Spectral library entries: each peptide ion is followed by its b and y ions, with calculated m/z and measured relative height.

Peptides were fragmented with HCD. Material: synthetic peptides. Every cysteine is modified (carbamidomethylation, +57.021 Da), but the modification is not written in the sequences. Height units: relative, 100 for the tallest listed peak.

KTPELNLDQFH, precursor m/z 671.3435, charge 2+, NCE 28
> 556.772 100 y9++
> 1112.537 65 y9
> 156.077 35 y1
> 230.150 20 b2
> 607.296 19 y10++
> 886.442 12 y7
> 1186.610 11 b10
> 303.145 10 y2
> 1213.585 10 y10
> 546.231 9 y4
> 773.358 9 y6
> 659.315 8 y5
> 431.204 6 y3
> 1015.484 6 y8
> 911.483 5 b8
> 1039.542 5 b9
> 456.245 2 b4

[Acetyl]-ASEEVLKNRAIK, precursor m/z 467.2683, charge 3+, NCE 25
> 643.875 100 y11++
> 535.838 21 y9++
> 600.359 17 y10++
> 471.316 7 y8++
> 421.782 3 y7++
> 601.378 3 y5
> 147.113 2 y1
> 201.087 2 b2
> 365.240 2 y6++
> 627.346 2 b11++
> 729.473 2 y6
> 842.557 2 y7
> 459.172 1 b4

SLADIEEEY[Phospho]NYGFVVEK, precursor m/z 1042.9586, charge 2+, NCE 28
> 387.187 100 b4
> 201.123 89 b2
> 375.224 67 y3
> 678.382 57 y6
> 474.292 46 y4
> 276.155 40 y2
> 1198.518 39 y9
> 1327.561 34 y10
> 1585.646 32 y12
> 1456.603 29 y11
> 147.113 25 y1
> 500.271 24 b5
> 955.488 13 y8
> 841.445 12 y7
> 272.160 9 b3
> 629.314 7 b6

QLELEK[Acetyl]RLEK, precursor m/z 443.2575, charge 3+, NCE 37
> 844.489 100 y6
> 147.113 97 y1
> 715.446 89 y5
> 479.290 76 y7++
> 358.227 61 y5++
> 422.748 51 y6++
> 545.341 43 y4
> 543.811 40 y8++
> 957.573 30 y7
> 591.330 23 b9++
> 276.155 22 y2
> 389.239 14 y3
> 242.150 8 b2
> 273.174 8 y4++
> 939.526 7 b7
> 1086.615 6 y8
> 371.193 3 b3
> 526.809 3 b8++

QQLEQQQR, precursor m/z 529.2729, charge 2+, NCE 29
> 688.337 100 y5
> 801.421 96 y6
> 559.295 85 y4
> 431.236 47 y3
> 257.124 28 b2
> 303.178 25 y2
> 401.214 14 y6++
> 175.119 11 y1